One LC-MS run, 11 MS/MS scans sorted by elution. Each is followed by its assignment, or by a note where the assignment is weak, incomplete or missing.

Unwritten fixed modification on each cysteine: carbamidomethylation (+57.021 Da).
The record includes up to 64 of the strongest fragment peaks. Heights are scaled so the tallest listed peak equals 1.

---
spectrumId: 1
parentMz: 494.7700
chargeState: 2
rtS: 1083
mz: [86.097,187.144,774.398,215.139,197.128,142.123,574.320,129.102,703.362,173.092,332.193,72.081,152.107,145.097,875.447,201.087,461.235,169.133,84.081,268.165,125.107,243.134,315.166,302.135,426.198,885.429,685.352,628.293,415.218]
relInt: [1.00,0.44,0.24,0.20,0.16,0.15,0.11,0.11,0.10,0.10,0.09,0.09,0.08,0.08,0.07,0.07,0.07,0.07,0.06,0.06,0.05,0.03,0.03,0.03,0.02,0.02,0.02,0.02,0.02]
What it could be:
#1 LTAEIENAK - 98%
Calculated mass: 987.5237 Da | Precursor mass error: +1.8 ppm | Neutral mass: 987.525 Da
Peak annotations: 84.081 K-17 immonium, 86.097 L/I immonium, 129.102 y1-18, 145.097 int(TA-28), 173.092 int(TA), 187.144 a2, 197.128 b2-18, 201.087 int(AE), 215.139 b2, 243.134 int(EI), 268.165 b3-18, 302.135 int(TAE), 315.166 y3-17, 332.193 y3, 415.218 b4, 461.235 y4, 574.320 y5, 685.352 y6-18, 703.362 y6, 774.398 y7, 875.447 y8

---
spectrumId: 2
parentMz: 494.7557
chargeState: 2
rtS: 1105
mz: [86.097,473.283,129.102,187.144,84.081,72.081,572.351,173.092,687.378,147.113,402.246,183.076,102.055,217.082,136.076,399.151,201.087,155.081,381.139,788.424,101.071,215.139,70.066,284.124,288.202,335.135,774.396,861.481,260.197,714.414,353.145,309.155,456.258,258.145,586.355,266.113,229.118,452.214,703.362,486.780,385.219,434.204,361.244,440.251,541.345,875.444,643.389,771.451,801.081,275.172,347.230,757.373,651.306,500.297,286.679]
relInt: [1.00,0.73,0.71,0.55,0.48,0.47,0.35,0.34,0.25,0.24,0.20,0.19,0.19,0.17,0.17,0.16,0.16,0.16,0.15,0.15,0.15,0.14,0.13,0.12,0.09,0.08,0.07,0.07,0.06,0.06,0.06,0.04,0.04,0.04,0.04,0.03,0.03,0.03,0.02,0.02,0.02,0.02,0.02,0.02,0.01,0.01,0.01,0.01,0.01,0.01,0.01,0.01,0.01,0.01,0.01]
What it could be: unknown
Neutral mass: 987.497 Da

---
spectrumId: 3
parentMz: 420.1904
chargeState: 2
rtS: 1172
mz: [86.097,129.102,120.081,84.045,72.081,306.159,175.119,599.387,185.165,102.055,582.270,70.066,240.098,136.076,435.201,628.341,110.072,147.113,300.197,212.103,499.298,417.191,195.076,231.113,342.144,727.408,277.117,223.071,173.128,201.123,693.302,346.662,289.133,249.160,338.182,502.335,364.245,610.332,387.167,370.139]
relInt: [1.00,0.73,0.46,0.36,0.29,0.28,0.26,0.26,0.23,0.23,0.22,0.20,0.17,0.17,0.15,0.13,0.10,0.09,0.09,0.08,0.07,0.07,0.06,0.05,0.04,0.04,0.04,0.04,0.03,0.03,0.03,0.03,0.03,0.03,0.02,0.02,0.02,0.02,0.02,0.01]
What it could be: unidentified
Neutral mass: 838.366 Da

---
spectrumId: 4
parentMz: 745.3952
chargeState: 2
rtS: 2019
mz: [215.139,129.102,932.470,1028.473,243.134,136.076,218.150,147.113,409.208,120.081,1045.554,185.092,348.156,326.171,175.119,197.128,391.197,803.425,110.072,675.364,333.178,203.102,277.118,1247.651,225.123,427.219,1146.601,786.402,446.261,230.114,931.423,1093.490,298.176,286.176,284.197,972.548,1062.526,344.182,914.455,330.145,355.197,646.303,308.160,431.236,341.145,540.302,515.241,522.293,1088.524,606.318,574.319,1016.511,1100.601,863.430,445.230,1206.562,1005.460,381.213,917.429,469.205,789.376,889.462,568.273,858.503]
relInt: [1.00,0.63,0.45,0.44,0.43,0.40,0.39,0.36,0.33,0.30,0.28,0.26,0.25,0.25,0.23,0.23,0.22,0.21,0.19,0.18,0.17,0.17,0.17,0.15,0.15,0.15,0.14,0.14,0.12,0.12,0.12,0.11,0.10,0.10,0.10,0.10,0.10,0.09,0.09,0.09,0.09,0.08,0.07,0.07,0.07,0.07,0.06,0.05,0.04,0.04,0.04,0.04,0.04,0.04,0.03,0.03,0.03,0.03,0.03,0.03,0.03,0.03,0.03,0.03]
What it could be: unknown
Neutral mass: 1488.776 Da

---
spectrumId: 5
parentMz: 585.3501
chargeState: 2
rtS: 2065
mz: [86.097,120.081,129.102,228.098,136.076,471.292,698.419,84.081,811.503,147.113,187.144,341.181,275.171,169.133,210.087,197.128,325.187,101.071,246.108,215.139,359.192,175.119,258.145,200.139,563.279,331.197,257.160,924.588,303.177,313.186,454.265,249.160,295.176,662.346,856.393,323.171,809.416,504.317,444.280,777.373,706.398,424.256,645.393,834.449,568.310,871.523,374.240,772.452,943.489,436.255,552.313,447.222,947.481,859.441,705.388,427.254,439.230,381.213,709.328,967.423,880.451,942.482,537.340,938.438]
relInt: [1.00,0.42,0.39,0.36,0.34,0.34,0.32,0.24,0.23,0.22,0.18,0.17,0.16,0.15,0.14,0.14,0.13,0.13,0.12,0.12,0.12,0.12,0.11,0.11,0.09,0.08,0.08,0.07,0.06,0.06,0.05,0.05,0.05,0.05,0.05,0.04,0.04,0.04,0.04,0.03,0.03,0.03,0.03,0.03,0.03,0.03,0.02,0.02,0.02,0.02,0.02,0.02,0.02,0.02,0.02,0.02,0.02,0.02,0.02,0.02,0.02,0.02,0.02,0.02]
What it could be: unknown
Neutral mass: 1168.686 Da

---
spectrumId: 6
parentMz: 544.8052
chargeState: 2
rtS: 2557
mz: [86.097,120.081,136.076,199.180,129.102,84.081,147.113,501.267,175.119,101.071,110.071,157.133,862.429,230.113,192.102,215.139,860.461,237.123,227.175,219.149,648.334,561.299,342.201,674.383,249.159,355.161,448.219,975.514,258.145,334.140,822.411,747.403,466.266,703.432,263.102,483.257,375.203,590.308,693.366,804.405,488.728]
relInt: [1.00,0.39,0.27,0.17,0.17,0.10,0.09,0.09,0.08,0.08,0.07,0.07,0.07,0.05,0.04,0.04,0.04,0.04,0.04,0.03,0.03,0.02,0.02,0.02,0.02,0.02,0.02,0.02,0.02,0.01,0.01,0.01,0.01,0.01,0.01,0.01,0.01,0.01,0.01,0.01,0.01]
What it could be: no reliable match
Neutral mass: 1087.596 Da

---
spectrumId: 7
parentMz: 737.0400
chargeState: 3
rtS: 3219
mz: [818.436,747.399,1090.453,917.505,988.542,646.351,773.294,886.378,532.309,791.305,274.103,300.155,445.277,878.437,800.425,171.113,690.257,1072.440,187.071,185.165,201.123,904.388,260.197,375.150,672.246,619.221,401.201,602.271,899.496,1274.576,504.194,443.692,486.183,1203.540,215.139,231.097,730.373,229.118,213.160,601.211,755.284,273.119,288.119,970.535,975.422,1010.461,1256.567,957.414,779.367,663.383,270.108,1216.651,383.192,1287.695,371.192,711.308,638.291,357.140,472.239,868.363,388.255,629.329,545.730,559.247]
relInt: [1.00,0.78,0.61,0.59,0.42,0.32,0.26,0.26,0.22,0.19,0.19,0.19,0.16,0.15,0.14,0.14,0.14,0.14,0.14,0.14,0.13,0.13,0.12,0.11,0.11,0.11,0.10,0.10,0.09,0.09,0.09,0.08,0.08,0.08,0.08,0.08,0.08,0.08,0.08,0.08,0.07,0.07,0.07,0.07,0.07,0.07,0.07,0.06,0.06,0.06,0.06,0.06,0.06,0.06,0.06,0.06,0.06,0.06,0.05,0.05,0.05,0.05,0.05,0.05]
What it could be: no confident match
Neutral mass: 2208.098 Da

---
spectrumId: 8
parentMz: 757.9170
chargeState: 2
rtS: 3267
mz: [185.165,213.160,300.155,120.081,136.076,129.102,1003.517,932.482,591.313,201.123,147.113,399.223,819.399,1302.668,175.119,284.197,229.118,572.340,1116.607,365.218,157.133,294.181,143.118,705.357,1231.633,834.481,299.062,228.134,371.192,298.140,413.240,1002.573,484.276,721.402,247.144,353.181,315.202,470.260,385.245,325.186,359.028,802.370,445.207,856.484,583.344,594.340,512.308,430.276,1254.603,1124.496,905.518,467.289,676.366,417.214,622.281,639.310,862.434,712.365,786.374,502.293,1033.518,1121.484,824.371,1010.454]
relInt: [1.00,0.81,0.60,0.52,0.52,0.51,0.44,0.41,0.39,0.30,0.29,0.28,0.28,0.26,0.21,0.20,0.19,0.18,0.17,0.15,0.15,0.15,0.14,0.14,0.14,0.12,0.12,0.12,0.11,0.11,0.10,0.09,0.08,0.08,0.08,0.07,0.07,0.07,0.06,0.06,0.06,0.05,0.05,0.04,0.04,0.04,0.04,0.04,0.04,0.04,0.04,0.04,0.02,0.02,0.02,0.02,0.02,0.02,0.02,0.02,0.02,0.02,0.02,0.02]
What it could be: not identified
Neutral mass: 1513.819 Da

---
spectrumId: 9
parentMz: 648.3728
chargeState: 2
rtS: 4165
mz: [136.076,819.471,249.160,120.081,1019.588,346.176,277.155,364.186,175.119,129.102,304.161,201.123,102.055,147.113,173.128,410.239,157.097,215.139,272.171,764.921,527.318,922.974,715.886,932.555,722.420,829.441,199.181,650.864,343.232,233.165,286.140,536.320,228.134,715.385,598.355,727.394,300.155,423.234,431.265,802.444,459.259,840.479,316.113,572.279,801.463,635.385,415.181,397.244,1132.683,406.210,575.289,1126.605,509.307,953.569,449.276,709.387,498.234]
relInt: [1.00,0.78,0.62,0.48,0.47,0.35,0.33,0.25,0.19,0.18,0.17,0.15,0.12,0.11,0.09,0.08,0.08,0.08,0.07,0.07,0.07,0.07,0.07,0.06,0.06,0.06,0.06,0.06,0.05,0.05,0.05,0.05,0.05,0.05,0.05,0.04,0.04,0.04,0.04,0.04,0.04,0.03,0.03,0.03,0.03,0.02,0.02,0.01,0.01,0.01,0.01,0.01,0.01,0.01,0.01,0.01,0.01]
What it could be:
#1 YLSLPSVIFTR - 99%
Calculated mass: 1294.7285 Da | Precursor mass error: +1.9 ppm | Neutral mass: 1294.731 Da
Peak annotations: 120.081 F immonium, 136.076 Y immonium, 173.128 int(LS-28), 175.119 y1, 201.123 int(LS), 249.160 a2, 277.155 b2, 346.176 b3-18, 364.186 b3, 397.244 int(LPSV), 406.210 y3-17, 410.239 y7^2, 423.234 y3, 459.259 b4-18, 536.320 y4, 635.385 y5, 722.420 y6, 801.463 y7-18, 802.444 y7-17, 819.471 y7, 932.555 y8, 1019.588 y9

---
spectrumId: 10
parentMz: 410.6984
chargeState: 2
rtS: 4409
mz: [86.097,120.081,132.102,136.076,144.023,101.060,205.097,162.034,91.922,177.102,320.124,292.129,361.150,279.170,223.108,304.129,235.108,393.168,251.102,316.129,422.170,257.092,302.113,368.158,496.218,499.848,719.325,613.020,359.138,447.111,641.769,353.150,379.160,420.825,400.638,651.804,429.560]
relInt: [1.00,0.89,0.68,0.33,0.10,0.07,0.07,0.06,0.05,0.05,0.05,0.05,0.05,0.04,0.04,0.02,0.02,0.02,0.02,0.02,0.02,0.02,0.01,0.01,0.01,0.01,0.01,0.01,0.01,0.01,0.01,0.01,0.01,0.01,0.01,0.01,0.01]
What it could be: unidentified
Neutral mass: 819.382 Da

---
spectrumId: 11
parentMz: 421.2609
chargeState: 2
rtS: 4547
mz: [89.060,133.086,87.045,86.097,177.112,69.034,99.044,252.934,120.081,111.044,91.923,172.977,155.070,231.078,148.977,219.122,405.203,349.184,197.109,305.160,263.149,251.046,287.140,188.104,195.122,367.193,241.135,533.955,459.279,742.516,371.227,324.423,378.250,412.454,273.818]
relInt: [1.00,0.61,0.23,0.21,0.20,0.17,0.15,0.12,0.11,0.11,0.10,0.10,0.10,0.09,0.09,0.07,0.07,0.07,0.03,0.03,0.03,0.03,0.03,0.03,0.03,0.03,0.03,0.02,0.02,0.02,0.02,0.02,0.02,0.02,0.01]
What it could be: unassigned
Neutral mass: 840.507 Da

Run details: Sample source (organism): Capra hircus. Genome-centric metaproteomics of rumen fluid from lactating cattle and goats fed a control diet or a diet supplemented with corn oil and wheat starch, to describe the metabolic niches of rumen protozoa (ciliates) relative to bacteria and their link to methane emission. This dataset holds goat rumen fluid metaproteomes. The digestion used trypsin. Data acquired on Q Exactive HF.